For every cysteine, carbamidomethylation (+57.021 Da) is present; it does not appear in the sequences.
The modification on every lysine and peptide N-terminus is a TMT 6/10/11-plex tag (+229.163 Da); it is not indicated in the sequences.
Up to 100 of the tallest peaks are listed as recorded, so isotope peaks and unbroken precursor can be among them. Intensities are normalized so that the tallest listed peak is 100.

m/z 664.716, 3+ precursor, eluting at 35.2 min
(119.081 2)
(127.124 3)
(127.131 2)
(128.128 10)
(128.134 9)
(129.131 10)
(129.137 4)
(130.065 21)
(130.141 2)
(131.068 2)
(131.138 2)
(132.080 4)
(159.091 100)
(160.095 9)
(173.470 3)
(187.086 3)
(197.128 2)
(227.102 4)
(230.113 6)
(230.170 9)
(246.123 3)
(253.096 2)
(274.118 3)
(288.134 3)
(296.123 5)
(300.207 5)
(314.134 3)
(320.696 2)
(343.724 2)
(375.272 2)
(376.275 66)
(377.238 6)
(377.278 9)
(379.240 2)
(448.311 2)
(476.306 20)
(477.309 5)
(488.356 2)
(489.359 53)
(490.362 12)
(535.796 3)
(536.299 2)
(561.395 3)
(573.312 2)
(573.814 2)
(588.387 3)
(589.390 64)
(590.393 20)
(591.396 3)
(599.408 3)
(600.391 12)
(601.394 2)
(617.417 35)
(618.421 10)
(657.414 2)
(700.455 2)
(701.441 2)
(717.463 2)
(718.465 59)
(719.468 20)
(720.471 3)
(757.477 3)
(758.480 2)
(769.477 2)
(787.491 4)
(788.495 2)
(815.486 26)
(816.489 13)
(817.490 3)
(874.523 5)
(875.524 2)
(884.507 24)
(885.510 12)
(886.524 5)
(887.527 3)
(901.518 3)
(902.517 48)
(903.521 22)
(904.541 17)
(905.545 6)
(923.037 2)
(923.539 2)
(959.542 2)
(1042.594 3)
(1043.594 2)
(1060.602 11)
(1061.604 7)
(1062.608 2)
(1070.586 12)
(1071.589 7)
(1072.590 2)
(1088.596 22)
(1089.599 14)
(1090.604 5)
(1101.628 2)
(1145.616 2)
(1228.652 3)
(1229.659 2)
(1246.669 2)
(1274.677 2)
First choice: FVLPESWWTQIK - 99%
Modified residues: only the fixed ones; Cleavages seen: 10 of 11; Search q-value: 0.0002; From protein: Clustered mitochondria protein homolog (CLU1, G0S6Y4); Position in protein: 844-855; Observed mass: 1991.126 Da
Peak identities:
reporter 127.124
reporter 127.131
reporter 128.128
reporter 128.134
reporter 129.131
reporter 129.137
reporter 130.141
reporter 131.138
imm. W 159.091
imm. W 13C 160.095
int PE 227.102
int TQ 230.113
intact tag 230.170
int SW-28 246.123
int SW 274.118
int WT 288.134
int PES-18 296.123
int PES 314.134
y1 376.275
b1 377.238
y1 13C 377.278
a2 448.311
b2 476.306
b2 13C 477.309
y2 489.359
y2 13C 490.362
a3 561.395
b3 589.390
b3 13C 590.393
b3 13C2 591.396
y3-18 599.408
y3-17 600.391
y3-17 13C 601.394
y3 617.417
y3 13C 618.421
y4-18 700.455
y4-17 701.441
y4 718.465
y4 13C 719.468
y4 13C2 720.471
a5 787.491
a5 13C 788.495
b5 815.486
b5 13C 816.489
b5 13C2 817.490
a6 874.523
a6 13C 875.524
b6-18 884.507
b6-18 13C 885.510
b6 902.517
b6 13C 903.521
y5 904.541
y5 13C 905.545
a7 1060.602
a7 13C 1061.604
a7 13C2 1062.608
b7-18 1070.586
b7-18 13C 1071.589
b7-18 13C2 1072.590
b7 1088.596
b7 13C 1089.599
b7 13C2 1090.604
b8 1274.677

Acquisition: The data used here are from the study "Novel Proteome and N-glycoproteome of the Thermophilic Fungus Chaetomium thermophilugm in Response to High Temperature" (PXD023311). In terms of species, the sample is from Thermochaetoides thermophila. Conditions of this sample: strain: CGMCC 3.17990; material: mycelium; medium: CCM medium; time: 3 days growth; temperature: 30, 50 and 55 °C mixed in one TMT set; fraction: 9. Digested with trypsin. Fragment spectra were generated by HCD and measured on Q Exactive Plus.